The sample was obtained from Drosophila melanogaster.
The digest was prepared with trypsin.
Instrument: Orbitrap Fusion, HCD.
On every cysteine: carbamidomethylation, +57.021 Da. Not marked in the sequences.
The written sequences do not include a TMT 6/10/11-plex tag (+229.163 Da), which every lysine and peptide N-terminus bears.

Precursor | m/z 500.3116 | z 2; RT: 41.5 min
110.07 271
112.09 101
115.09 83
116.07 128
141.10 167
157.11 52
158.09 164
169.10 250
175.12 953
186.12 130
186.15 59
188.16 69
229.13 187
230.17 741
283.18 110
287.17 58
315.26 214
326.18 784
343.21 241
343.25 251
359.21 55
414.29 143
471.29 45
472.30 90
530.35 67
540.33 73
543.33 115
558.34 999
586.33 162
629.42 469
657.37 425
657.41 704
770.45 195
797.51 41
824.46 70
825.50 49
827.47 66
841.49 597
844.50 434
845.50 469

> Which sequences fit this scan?
LASGVPAR
Probability correct: 0.98

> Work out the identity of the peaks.
175.12 = y1; 343.21 = y3; 586.33 = y6; 657.37 = y7; 343.25 = b1; 414.29 = b2; 558.34 = b4; 657.41 = b5; 825.50 = b7; 157.11 = y1-H2O; 158.09 = y1-NH3; 229.13 = y2-NH3; 326.18 = y3-NH3; 540.33 = b4-H2O; 315.26 = a1; 530.35 = a4; 629.42 = a5; 797.51 = a7; 141.10 = PA-CO internal; 169.10 = PA internal; 112.09 = immonium R-NH3; 230.17 = tag ion